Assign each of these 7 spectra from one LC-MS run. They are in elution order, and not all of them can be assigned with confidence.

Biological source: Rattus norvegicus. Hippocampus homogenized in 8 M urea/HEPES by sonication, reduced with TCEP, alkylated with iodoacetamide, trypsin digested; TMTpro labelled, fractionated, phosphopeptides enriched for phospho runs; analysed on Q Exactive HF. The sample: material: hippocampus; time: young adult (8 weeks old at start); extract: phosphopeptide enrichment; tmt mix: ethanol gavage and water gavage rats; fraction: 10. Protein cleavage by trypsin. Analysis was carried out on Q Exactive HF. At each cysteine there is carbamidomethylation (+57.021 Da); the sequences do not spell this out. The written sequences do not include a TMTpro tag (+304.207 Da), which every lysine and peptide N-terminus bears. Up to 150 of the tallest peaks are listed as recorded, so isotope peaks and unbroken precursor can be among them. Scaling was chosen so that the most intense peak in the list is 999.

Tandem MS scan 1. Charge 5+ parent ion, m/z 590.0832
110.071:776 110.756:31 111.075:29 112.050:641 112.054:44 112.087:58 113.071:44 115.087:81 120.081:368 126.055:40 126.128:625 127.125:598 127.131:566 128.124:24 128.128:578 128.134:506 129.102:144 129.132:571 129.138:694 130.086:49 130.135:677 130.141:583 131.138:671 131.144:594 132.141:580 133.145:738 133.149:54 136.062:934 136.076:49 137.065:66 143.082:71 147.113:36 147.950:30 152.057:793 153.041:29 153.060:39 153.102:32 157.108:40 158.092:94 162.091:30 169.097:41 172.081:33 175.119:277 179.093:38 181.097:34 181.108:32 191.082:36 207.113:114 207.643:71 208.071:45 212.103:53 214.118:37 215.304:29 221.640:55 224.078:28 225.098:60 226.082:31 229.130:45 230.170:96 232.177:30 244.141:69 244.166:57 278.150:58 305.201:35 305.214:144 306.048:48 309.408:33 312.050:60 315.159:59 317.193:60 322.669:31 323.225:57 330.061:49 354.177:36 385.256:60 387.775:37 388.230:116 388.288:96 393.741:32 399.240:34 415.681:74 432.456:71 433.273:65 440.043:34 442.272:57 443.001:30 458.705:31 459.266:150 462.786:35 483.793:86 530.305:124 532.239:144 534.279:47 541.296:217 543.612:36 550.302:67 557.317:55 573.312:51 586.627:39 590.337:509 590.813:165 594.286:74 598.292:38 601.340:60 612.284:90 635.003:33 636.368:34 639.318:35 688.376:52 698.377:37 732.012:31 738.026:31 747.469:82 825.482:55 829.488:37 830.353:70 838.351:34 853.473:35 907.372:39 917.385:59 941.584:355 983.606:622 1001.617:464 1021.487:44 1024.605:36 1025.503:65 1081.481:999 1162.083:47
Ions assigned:
immonium H 110.071
tag reporter 133.145
tag reporter 129.138
tag reporter 130.135
tag reporter 131.138
tag reporter 126.128
tag reporter 127.125
tag reporter 131.144
tag reporter 130.141
tag reporter 132.141
tag reporter 128.128
tag reporter 129.132
tag reporter 127.131
tag reporter 128.134
y1 175.119
y5 459.266
intact tag 305.214
y6 530.305
y4 388.230
y1-NH3 158.092
y3 317.193
y7 601.340
immonium R-NH3 112.087
b1 442.272
b1^2 221.640
tag reporter 133.149
y8 688.376
y2-NH3 229.130
y1-H2O 157.108
b3^2 322.669
immonium H 13C 111.075
tag reporter 128.124
Candidate sequences:
1. HSDSGSDSKHEASAS(ph)SSAAAAAAR - outside chance, 25%
2. HSDSGSDSKHEASASS(ph)SAAAAAAR - outside chance, 20%
3. HSDS(ph)GSDSKHEASASSSAAAAAAR - outside chance, 15%
4. HS(ph)DSGSDSKHEASASSSAAAAAAR - outside chance, 10%
Observed mass: 2945.380 Da

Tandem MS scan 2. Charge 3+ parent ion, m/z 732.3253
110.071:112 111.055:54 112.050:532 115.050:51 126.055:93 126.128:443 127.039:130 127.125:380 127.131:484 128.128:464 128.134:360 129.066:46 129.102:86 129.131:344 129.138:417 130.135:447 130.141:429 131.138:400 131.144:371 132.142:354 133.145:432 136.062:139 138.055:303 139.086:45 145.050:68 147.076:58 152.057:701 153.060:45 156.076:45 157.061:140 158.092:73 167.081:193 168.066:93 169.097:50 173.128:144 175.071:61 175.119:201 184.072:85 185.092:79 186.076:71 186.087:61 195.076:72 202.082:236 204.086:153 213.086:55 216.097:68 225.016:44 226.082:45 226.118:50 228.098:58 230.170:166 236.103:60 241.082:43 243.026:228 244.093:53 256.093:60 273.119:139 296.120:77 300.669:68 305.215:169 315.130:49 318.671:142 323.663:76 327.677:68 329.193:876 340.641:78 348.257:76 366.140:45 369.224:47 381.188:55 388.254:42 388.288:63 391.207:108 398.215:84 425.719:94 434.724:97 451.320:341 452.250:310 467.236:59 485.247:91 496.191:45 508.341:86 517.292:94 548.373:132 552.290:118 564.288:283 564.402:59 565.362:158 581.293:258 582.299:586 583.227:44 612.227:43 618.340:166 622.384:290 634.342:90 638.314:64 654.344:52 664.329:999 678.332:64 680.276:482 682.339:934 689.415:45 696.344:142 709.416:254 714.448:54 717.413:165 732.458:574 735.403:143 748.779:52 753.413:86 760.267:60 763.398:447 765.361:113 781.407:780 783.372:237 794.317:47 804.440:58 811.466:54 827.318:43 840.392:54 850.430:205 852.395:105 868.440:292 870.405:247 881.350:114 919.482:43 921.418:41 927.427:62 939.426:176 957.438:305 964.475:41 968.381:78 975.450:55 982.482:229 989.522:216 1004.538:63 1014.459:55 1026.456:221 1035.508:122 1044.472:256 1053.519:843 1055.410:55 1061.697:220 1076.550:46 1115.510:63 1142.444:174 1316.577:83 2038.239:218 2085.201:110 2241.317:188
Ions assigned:
b3-H2O 664.329
b3 682.339
y3 329.193
b7 1053.519
b4 781.407
y6-H3PO4 582.299
tag reporter 127.131
y6 680.276
tag reporter 128.128
tag reporter 130.135
b4-H2O 763.398
tag reporter 126.128
tag reporter 133.145
tag reporter 130.141
tag reporter 129.138
tag reporter 131.138
tag reporter 127.125
tag reporter 131.144
tag reporter 128.134
tag reporter 132.142
tag reporter 129.131
b1 452.250
y10-H3PO4 957.438
b5 868.440
b2 581.293
y11-H3PO4 1044.472
y9-H3PO4 870.405
y8-H3PO4 783.372
int SN 202.082
b6 982.482
b7-CH4SO 989.522
b5-H2O 850.430
y1 175.119
int PS-H2O 167.081
y11 1142.444
intact tag 305.215
b3-CH4SO 618.340
b4-CH4SO 717.413
y7-H3PO4 696.344
int SS-H2O 157.061
int SNA 273.119
b7-H2O 1035.508
y8 881.350
b2-CH4SO 517.292
y5-H3PO4 485.247
a4 753.413
int SN-H2O 184.072
y4-H3PO4 398.215
y14-H3PO4 1316.577
int PS 185.092
y6^2 340.641
y9 968.381
y1-NH3 158.092
y12-H3PO4 1115.510
int NA 186.087
int SS 175.071
b5-CH4SO 804.440
int SS-CO 147.076
y10 1055.410
a3 654.344
y7 794.317
b8-CH4SO 1076.550
y4 496.191
y5 583.227
b6-H2O 964.475
Candidate sequences:
1. M(ox)ETVSNASSSSNPSS(ph)PGR - secure, 98%
Formula: C77[13C]7H141N24[15N]2O38PS; Share of listed intensity explained: 64%; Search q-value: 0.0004; Observed mass: 2193.954 Da

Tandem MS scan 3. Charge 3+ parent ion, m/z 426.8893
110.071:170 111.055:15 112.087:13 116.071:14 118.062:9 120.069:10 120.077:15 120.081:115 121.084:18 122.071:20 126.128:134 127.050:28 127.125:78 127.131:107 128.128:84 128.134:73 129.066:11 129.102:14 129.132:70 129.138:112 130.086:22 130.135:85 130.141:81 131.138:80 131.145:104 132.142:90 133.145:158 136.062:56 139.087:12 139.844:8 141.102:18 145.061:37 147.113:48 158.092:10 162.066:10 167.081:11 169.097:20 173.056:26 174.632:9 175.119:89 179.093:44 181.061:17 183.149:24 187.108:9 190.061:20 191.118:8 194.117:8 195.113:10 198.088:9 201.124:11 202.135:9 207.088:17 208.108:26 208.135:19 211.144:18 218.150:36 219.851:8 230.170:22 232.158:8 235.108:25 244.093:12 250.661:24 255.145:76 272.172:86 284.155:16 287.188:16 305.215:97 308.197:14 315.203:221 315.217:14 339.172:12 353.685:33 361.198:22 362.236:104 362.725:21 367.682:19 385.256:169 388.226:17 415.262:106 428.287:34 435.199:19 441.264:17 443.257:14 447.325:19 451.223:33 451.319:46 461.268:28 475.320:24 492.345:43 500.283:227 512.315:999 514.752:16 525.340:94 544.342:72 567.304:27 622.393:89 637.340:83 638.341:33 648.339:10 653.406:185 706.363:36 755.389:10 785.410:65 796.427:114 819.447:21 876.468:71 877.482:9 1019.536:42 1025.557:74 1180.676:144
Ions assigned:
y4 500.283
immonium H 110.071
y3 385.256
tag reporter 133.145
tag reporter 126.128
b5-H3PO4 796.427
tag reporter 129.138
tag reporter 127.131
tag reporter 131.145
b1 362.236
intact tag 305.215
tag reporter 132.142
y1 175.119
y2 272.172
tag reporter 130.135
tag reporter 128.128
y5 637.340
tag reporter 130.141
tag reporter 131.138
tag reporter 127.125
y2-NH3 255.145
tag reporter 128.134
b3-H3PO4 544.342
tag reporter 129.132
y6-H3PO4 706.363
y6-H3PO4^2 353.685
y5 13C 638.341
b2 475.320
y7-H3PO4 819.447
a2 447.325
immonium R-NH3 112.087
y1-NH3 158.092
Candidate sequences:
1. GLS(ph)HDLPR - secure, 99%
Formula: C46[13C]7H89N14[15N]2O18P; Share of listed intensity explained: 44%; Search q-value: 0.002; Observed mass: 1277.646 Da

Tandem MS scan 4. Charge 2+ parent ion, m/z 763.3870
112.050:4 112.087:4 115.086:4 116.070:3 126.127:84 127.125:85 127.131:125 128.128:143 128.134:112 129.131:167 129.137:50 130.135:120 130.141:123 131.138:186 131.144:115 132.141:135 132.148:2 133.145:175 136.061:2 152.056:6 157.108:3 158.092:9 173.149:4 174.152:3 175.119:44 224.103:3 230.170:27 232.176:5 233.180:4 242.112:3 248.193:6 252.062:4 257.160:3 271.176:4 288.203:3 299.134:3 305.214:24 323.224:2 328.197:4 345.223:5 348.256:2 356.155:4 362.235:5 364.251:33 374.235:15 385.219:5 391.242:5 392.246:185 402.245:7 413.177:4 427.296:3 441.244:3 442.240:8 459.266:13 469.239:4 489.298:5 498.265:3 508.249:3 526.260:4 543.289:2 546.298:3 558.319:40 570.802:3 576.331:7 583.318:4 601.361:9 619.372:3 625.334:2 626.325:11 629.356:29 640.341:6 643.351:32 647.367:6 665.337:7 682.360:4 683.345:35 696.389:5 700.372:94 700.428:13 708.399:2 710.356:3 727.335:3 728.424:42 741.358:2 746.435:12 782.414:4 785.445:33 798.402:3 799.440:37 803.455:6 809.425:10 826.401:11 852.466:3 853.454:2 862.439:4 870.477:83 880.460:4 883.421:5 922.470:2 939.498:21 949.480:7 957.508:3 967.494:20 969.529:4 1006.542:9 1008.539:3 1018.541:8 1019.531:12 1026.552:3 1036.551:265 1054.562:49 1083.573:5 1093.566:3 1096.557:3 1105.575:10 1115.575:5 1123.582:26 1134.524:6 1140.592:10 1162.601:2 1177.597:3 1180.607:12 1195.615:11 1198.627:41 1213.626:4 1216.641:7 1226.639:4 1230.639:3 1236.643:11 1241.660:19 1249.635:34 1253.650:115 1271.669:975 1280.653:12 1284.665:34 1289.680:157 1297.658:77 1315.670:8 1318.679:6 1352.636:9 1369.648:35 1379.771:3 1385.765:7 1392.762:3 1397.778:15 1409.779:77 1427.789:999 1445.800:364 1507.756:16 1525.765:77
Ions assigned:
y12-H3PO4 1036.551
tag reporter 131.138
b1 392.246
tag reporter 133.145
tag reporter 129.131
tag reporter 128.128
tag reporter 132.141
tag reporter 127.131
tag reporter 130.141
tag reporter 130.135
tag reporter 131.144
tag reporter 128.134
y8 700.372
tag reporter 127.125
tag reporter 126.127
y10 870.477
parent 1525.765
tag reporter 129.137
y1 175.119
b5-H3PO4 728.424
b3-H3PO4 558.319
y9 799.440
y8-NH3 683.345
b6-H3PO4 785.445
a1 364.251
y7 643.351
b4-H3PO4 629.356
intact tag 305.214
y11-H3PO4 939.498
y5 459.266
y7-NH3 626.325
b5 826.401
b11-H3PO4 1140.592
y1-NH3 158.092
y5-NH3 442.240
y4 402.245
y12 1134.524
y3 345.223
b6 883.421
b10-H3PO4 1083.573
y4-NH3 385.219
b2 489.298
b8-H3PO4 969.529
y2-NH3 271.176
y9-NH3 782.414
immonium R-NH3 112.087
y3-NH3 328.197
int PSGGG 356.155
y8-H2O 682.360
int PSGGGL 469.239
a5 798.402
b9-H3PO4 1026.552
y6 546.298
int GPS-H2O 224.103
int GPS 242.112
y2 288.203
y1-H2O 157.108
int GPSG 299.134
b4 727.335
y10-H2O 852.466
y10-NH3 853.454
y7-H2O 625.334
tag reporter 132.148
Candidate sequences:
1. SPS(ph)AVGPSGGGLR - probable, 85%
2. S(ph)PSAVGPSGGGLR - outside chance, 15%
Formula: C55[13C]7H106N17[15N]2O23P; Share of listed intensity explained: 45%; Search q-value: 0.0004; Observed mass: 1524.759 Da

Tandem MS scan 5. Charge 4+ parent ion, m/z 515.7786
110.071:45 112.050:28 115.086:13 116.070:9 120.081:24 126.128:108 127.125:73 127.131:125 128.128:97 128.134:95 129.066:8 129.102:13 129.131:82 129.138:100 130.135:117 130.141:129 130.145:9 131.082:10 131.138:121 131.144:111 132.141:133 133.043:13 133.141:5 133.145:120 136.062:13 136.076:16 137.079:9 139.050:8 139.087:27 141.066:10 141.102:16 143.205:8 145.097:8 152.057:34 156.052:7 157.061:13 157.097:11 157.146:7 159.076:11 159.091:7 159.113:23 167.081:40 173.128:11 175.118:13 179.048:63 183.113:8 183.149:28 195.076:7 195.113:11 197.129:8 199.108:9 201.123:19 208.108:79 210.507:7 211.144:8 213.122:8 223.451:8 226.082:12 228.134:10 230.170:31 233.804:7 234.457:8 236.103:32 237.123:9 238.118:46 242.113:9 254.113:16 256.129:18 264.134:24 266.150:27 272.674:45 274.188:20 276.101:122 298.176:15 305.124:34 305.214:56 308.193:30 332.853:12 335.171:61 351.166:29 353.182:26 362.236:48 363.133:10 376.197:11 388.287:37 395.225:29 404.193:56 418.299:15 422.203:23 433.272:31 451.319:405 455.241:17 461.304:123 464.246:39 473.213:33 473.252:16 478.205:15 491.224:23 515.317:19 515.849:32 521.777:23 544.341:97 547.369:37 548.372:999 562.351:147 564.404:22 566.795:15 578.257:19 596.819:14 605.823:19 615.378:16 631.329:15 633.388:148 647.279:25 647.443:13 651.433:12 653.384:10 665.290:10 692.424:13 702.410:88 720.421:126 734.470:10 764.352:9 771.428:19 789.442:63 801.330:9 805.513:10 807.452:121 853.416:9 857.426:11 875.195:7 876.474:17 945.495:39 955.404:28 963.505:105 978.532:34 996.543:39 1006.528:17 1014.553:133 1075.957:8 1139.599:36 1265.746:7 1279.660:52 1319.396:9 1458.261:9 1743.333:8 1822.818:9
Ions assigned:
y2 548.372
y1 451.319
b4 633.388
b3 562.351
tag reporter 132.141
tag reporter 130.141
b5 720.421
tag reporter 127.131
b2 461.304
b6 807.452
tag reporter 131.138
tag reporter 133.145
tag reporter 130.135
tag reporter 131.144
tag reporter 126.128
b8-H3PO4 963.505
tag reporter 129.138
b3-H2O 544.341
tag reporter 128.128
tag reporter 128.134
b5-H2O 702.410
tag reporter 129.131
tag reporter 127.125
b6-H2O 789.442
intact tag 305.214
b1 362.236
int PAS-H2O 238.118
int PPA 266.150
int PPAS 353.182
int VT 201.123
int PAS 256.129
b7-H2O 876.474
b4-H2O 615.378
y3 647.443
a5 692.424
int VT-CO 173.128
int AS 159.076
int PP 195.113
int AS-CO 131.082
int AS-H2O 141.066
y5 805.513
y4 734.470
tag reporter 130.145
int VT-H2O 183.113
int VP 197.129
tag reporter 133.141
Candidate sequences:
1. GVTASSSS(ph)PPASVPK - favoured, 70%
2. GVTASSSSPPAS(ph)VPK - outside chance, 10%
3. GVTASSS(ph)SPPASVPK - outside chance, 10%
Observed mass: 2059.085 Da

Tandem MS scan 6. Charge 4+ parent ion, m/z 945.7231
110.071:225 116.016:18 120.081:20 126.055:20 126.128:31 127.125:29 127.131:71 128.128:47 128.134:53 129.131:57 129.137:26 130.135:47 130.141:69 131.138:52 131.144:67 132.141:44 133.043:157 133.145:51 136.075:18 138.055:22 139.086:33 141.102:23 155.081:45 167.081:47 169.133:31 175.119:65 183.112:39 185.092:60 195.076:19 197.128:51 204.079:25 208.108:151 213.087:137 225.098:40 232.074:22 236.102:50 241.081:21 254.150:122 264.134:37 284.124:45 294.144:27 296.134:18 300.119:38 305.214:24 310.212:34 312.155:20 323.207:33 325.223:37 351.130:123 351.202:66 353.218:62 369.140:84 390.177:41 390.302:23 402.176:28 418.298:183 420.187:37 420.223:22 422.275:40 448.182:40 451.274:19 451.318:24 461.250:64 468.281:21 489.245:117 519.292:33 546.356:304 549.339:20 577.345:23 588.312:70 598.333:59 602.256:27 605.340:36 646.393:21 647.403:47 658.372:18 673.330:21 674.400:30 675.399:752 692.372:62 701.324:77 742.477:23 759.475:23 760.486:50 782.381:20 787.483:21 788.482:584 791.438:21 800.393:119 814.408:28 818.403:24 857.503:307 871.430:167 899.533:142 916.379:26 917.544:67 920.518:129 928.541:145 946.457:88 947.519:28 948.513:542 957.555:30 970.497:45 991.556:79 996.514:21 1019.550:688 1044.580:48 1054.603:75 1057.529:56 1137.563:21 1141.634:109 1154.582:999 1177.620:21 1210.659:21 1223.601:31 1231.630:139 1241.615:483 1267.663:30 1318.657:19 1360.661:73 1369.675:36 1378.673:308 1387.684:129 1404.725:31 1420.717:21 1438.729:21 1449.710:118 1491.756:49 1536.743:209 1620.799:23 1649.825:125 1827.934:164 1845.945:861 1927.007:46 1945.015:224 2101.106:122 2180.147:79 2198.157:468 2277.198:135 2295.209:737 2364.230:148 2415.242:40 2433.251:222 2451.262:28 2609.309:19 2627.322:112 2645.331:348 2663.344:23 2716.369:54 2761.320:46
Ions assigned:
y10 1154.582
y17 1845.945
b3 675.399
y22 2295.209
b6 1019.550
b4 788.482
b5 948.513
y11 1241.615
y21 2198.157
y12 1378.673
b2 546.356
immonium H 110.071
y18 1945.015
y14 1536.743
b1 418.298
y7 871.430
y17-H2O 1827.934
immonium C(cam) 133.043
y23-H3PO4 2364.230
b8 1231.630
int PD 213.087
y22-H2O 2277.198
a5 920.518
b10-H3PO4 1387.684
y15 1649.825
int PGV 254.150
y20 2101.106
y13 1449.710
y21-H2O 2180.147
a6 991.556
y12-H2O 1360.661
tag reporter 127.131
tag reporter 130.141
tag reporter 131.144
int PPGV 351.202
y1 175.119
int PGVV 353.218
int SP 185.092
y4 598.333
tag reporter 129.131
y9 1057.529
tag reporter 128.134
tag reporter 131.138
int VP 197.128
tag reporter 133.145
a4 760.486
int SP-H2O 167.081
a3 647.403
tag reporter 128.128
tag reporter 130.135
y26 2761.320
y18-H2O 1927.007
y8 970.497
int PG 155.081
int APD 284.124
tag reporter 132.141
int HS 225.098
int PDS 300.119
int PVLSAH 605.340
int PVL 310.212
int VP-CO 169.133
tag reporter 126.128
y11-H2O 1223.601
tag reporter 127.125
y24-H3PO4 2451.262
y6 814.408
tag reporter 129.137
int CA-CO 204.079
intact tag 305.214
a1 390.302
y26-H3PO4 2663.344
int CA 232.074
int PVLSA 468.281
y10-NH3 1137.563
immonium F 120.081
int PGVVPV 549.339
b9 1318.657
int SAH 296.134
immonium Y 136.075
b3-NH3 658.372
Candidate sequences:
1. LQELCAPDSS(ph)PPGVVPVLSAHSPSVGSEYFIR - probable, 90%
2. LQELCAPDS(ph)SPPGVVPVLSAHSPSVGSEYFIR - outside chance, 5%
Formula: C159[13C]7H261N40[15N]2O54PS; Share of listed intensity explained: 75%; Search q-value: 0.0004; Observed mass: 3778.863 Da

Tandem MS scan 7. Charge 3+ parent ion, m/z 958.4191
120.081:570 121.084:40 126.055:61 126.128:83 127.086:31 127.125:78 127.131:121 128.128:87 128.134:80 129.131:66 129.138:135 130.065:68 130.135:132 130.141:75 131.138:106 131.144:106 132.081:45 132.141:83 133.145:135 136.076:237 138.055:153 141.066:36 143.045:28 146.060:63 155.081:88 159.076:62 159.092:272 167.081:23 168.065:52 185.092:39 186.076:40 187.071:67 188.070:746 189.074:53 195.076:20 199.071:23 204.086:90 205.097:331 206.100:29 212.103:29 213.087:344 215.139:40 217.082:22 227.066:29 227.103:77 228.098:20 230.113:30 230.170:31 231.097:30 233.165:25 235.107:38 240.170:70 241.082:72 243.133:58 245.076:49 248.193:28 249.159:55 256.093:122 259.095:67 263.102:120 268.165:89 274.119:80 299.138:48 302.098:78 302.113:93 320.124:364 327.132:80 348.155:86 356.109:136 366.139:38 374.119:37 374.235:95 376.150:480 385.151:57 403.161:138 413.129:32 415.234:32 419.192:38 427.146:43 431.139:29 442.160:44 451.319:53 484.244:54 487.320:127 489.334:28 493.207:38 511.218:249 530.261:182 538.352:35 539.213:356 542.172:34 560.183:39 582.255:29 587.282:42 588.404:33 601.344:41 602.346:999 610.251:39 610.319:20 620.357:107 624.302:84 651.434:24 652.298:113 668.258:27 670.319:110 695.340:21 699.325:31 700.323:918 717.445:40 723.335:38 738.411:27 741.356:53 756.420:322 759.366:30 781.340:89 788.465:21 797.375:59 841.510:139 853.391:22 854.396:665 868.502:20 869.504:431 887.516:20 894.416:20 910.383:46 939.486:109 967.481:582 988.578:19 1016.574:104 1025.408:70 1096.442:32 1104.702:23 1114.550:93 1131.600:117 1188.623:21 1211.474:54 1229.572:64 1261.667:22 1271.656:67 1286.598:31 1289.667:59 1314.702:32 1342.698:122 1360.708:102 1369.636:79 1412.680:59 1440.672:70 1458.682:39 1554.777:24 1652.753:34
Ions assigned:
b3-H3PO4 602.346
b3 700.323
b5 854.396
b6 967.481
immonium F 120.081
int PDY 376.150
b6-H3PO4 869.504
y2 320.124
int PDYY 539.213
int DP 213.087
y1 205.097
b5-H3PO4 756.420
immonium W 159.092
immonium Y 136.076
int PGLFD 530.261
int EED-H2O 356.109
tag reporter 129.138
tag reporter 133.145
tag reporter 130.135
b2-H3PO4 487.320
tag reporter 127.131
int FD 263.102
b8-H3PO4 1131.600
int PDYYI 652.298
a6 939.486
tag reporter 131.144
tag reporter 131.138
b7-H3PO4 1016.574
b11-H3PO4 1360.708
y2-H2O 302.113
b7 1114.550
int PDYYIE 781.340
int PGL 268.165
int PG 155.081
tag reporter 128.128
tag reporter 126.128
tag reporter 132.141
int YY 327.132
tag reporter 128.134
b10-H2O 1369.636
tag reporter 127.125
int DAD 302.098
tag reporter 130.141
b11-H2O 1440.672
int DA 187.071
tag reporter 129.131
b8 1229.572
int GT 159.076
b10-H3PO4 1289.667
b4 797.375
int IE 243.133
int ED 245.076
int YY-CO 299.138
int DYY 442.160
int PGLFDG 587.282
immonium F 13C 121.084
int IE-CO 215.139
int DP-CO 185.092
b11 1458.682
int FD-CO 235.107
int EED 374.119
int GT-H2O 141.066
b13-H2O 1652.753
int PGLF 415.234
b9 1286.598
int PG-CO 127.086
int GTA 230.113
y1 13C 206.100
int EDAD 431.139
int ED-H2O 227.066
int GTA-H2O 212.103
int ED-CO 217.082
b9-H3PO4 1188.623
Candidate sequences:
1. S(ph)LDPGLFDGTAPDYYIEEDADW - secure, 99%
Formula: C121[13C]7H179N24[15N]2O47P; Share of listed intensity explained: 70%; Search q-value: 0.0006; Observed mass: 2872.235 Da